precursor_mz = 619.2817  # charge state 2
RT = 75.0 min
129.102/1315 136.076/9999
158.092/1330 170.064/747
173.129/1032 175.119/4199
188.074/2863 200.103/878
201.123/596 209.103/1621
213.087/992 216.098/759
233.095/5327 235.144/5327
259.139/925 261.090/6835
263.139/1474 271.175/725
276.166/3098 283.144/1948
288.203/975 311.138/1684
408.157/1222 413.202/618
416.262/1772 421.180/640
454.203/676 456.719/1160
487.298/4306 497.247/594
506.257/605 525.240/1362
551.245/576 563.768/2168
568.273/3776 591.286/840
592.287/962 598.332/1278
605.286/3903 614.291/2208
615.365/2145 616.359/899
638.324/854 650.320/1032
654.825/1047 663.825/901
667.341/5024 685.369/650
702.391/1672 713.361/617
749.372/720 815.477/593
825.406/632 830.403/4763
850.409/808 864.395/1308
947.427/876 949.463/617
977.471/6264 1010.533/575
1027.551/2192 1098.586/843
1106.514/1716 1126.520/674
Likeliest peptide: MEFYVYETR
Confidence in the match: 0.99
PTMs: none
Theoretical neutral mass: 1236.5485 Da
Mass error: +0.3 ppm
Bonds covered: 7 of 8
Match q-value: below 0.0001
Organism: Cupriavidus metallidurans
Observed mass: 1236.549 Da
Peak assignments: immonium Y at 136.076, y1-NH3 at 158.092, y1 at 175.119, a2 at 233.095, y2-NH3 at 259.139, b2 at 261.090, y2 at 276.166, int FY-CO at 283.144, int FY at 311.138, b3 at 408.157, y4-NH3 at 551.245, y4 at 568.273, y5-NH3 at 650.320, y5 at 667.341, y6 at 830.403, y7 at 977.471, y8 at 1106.514
Probably mixed in: YVDGRPHSVDTVVLSTQHAPDISQAQIR, charge 5, m/z 618.72; its peaks: b2 at 263.139, y2 at 288.203, y3 at 416.262, y4 at 487.298, b5 at 591.286, y6 at 702.391, y7 at 815.477, y9 at 1027.551, y10 at 1098.586, b10 at 1126.520

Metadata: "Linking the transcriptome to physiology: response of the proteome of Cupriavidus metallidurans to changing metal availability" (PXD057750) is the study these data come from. The sample derives from Cupriavidus metallidurans CH34. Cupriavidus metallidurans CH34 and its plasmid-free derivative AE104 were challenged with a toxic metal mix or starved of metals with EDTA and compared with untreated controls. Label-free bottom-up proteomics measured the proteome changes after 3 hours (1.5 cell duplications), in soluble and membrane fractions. Experimental condition: medium: Tris-buffered mineral salt medium with sodium gluconate. Enzyme used for proteolysis: trypsin. MS/MS on Orbitrap Exploris 480, fragmentation by HCD.